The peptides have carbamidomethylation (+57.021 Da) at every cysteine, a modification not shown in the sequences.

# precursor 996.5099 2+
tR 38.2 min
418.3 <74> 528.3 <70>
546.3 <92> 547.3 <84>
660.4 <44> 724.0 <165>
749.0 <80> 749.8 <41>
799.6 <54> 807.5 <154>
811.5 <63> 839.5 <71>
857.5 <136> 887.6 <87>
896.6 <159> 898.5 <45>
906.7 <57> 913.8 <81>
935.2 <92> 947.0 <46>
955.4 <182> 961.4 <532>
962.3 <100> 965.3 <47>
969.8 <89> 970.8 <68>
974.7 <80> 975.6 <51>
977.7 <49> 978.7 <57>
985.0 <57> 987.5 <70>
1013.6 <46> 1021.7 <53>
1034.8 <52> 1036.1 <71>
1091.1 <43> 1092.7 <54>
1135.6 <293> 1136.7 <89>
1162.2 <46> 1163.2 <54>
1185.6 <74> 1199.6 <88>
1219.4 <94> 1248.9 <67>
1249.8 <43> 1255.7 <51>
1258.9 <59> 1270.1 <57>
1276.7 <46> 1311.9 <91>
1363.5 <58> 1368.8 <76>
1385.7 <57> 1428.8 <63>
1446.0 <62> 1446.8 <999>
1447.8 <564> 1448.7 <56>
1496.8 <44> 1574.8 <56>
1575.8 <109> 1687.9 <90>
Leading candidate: VTSEEPTLNDVFLEITGK, 99%
PTMs: none
Ions assigned:
418.3 <74> [y4] 528.3 <70> [b5-H2O]
546.3 <92> [b5] 547.3 <84> [y5]
660.4 <44> [y6] 724.0 <165> [y13 2+]
749.0 <80> [n/a] 749.8 <41> [n/a]
799.6 <54> [n/a] 807.5 <154> [y7]
811.5 <63> [n/a] 839.5 <71> [b8-H2O]
857.5 <136> [b8] 887.6 <87> [y16-H2O 2+]
896.6 <159> [y16 2+] 898.5 <45> [n/a]
906.7 <57> [n/a] 913.8 <81> [n/a]
935.2 <92> [n/a] 947.0 <46> [y17 2+]
955.4 <182> [n/a] 961.4 <532> [n/a]
962.3 <100> [n/a] 965.3 <47> [n/a]
969.8 <89> [n/a] 970.8 <68> [n/a]
974.7 <80> [n/a] 975.6 <51> [n/a]
977.7 <49> [n/a] 978.7 <57> [n/a]
985.0 <57> [n/a] 987.5 <70> [p-H2O 2+]
1013.6 <46> [n/a] 1021.7 <53> [y9]
1034.8 <52> [n/a] 1036.1 <71> [n/a]
1091.1 <43> [n/a] 1092.7 <54> [n/a]
1135.6 <293> [y10] 1136.7 <89> [y10 isotope]
1162.2 <46> [n/a] 1163.2 <54> [n/a]
1185.6 <74> [b11] 1199.6 <88> [n/a]
1219.4 <94> [n/a] 1248.9 <67> [n/a]
1249.8 <43> [n/a] 1255.7 <51> [n/a]
1258.9 <59> [n/a] 1270.1 <57> [n/a]
1276.7 <46> [n/a] 1311.9 <91> [n/a]
1363.5 <58> [n/a] 1368.8 <76> [n/a]
1385.7 <57> [n/a] 1428.8 <63> [n/a]
1446.0 <62> [n/a] 1446.8 <999> [y13]
1447.8 <564> [y13 isotope] 1448.7 <56> [n/a]
1496.8 <44> [n/a] 1574.8 <56> [b14]
1575.8 <109> [y14] 1687.9 <90> [b15]

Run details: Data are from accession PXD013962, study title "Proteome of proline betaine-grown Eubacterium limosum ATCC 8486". The sample comes from Eubacterium limosum. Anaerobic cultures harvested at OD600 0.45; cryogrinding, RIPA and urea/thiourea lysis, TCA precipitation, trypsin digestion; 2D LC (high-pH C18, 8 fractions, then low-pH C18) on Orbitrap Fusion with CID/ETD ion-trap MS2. Protease used: trypsin. MS instrument: Orbitrap Fusion. Fragment tolerance: 0.5 m/z.